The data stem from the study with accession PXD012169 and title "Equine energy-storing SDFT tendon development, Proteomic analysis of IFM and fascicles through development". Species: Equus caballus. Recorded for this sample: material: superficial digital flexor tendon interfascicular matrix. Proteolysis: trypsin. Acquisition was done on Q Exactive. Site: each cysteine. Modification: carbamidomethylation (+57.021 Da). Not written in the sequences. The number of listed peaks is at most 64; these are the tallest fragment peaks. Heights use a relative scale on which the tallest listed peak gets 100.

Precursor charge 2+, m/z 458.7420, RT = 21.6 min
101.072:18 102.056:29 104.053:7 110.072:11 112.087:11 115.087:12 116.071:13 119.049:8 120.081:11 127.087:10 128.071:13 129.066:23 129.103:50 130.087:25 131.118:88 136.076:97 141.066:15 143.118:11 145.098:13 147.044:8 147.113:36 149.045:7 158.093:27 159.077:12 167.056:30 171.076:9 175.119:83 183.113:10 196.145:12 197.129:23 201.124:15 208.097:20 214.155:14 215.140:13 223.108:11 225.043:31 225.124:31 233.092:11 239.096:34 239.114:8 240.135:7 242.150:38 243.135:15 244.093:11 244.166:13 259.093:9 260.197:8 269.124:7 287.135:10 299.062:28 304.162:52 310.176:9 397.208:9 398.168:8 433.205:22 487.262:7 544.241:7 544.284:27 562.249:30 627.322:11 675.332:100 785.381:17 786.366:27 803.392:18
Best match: LQLEEER
Match confidence: very strong
Chemical formula: C38H65N11O15 | Precursor error: +3.6 ppm | Observed mass: 915.469 Da | Order not fixed by the main ion series: none
Assignments: {"y5": 675.332, "y1": 175.119, "y2": 304.162, "b2": 242.150, "b2-NH3": 225.124, "y4": 562.249, "immonium E": 102.056, "y6-NH3": 786.366, "y1-NH3": 158.093, "y3": 433.205, "y6": 803.392, "immonium Q": 101.072, "y6-H2O": 785.381, "a2": 214.155, "immonium R-NH3": 112.087, "y2-NH3": 287.135, "y4-H2O": 544.241}